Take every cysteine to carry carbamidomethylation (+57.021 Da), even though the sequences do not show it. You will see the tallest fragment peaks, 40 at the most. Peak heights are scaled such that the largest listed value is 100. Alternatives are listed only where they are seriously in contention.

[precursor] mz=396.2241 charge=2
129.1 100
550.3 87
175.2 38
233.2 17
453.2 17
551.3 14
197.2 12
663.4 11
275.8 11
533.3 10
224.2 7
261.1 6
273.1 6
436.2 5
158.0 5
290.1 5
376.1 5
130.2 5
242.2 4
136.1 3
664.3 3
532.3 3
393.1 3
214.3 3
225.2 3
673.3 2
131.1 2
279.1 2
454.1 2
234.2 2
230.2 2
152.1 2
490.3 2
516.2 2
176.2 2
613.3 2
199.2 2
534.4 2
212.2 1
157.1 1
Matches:
1. GAIDFLR (0.90)
PTMs: none
Molecular formula: C36H58N10O10
Calculated monoisotopic mass: 790.4337 Da
Error: -0.1 ppm
Matched intensity: 72%
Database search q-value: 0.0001
Stretches of unproven order: G1-A2, D4-L6
Peak annotations: 129.1 is b2; 175.2 is y1; 214.3 is a3; 224.2 is b3-H2O; 242.2 is b3; 275.8 is y4++; 532.3 is y4-H2O; 533.3 is y4-NH3; 534.4 is y4-NH3 iso1; 550.3 is y4; 551.3 is y4 iso1; 663.4 is y5; 664.3 is y5 iso1

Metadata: The sample analysed here came from Mycolicibacterium smegmatis. Conditions of this sample: material: whole cells; medium: Middlebrook 7H9; time: mid-exponential phase (OD600 0.8); genotype: wild type. Protease: trypsin. Analysis was carried out on Orbitrap Fusion. MS2 resolution: low (0.5 m/z tolerance).